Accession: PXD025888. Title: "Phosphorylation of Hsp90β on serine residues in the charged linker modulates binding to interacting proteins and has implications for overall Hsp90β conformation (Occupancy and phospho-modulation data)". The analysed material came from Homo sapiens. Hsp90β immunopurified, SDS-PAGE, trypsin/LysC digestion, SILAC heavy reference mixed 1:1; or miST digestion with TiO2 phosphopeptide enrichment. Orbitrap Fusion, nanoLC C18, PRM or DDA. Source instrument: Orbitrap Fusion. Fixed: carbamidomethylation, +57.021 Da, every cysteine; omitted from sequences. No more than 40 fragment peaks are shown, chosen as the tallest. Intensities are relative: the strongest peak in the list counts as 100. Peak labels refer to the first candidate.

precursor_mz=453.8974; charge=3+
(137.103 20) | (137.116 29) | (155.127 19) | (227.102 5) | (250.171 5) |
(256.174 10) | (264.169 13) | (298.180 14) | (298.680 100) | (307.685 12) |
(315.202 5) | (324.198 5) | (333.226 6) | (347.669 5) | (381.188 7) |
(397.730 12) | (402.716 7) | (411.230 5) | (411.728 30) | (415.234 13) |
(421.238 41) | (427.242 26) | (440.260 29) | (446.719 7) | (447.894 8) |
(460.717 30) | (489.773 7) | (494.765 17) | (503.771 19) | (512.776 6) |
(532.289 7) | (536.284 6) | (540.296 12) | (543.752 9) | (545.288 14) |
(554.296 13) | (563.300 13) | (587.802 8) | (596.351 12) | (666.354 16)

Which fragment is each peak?
137.12 (y1-H2O), 155.13 (y1), 227.10 (internal PE), 256.17 (y2), 264.17 (b4++), 298.68 (b5-H3PO4++), 333.23 (b2), 347.67 (b5++), 411.73 (b7-H3PO4++), 421.24 (p-H3PO4+++), 440.26 (y4), 447.89 (p-H2O+++), 460.72 (b7++), 503.77 (b9-H3PO4++), 543.75 (b9-H2O++), 554.30 (b10-H3PO4++), 596.35 (b5-H3PO4), 666.35 (y6)

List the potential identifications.
R(+10)R(+10)PPS(ph)PEPSTK(+8)
Confidence: 99%

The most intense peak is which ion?
m/z 298.680 is due to b5-H3PO4++, that is, the first 5 residues (RRPPS), charge 2+ after loss of phosphoric acid.

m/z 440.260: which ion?
Assignment for m/z 440.260: y4, i.e. the last 4 residues (PSTK), charge 1+.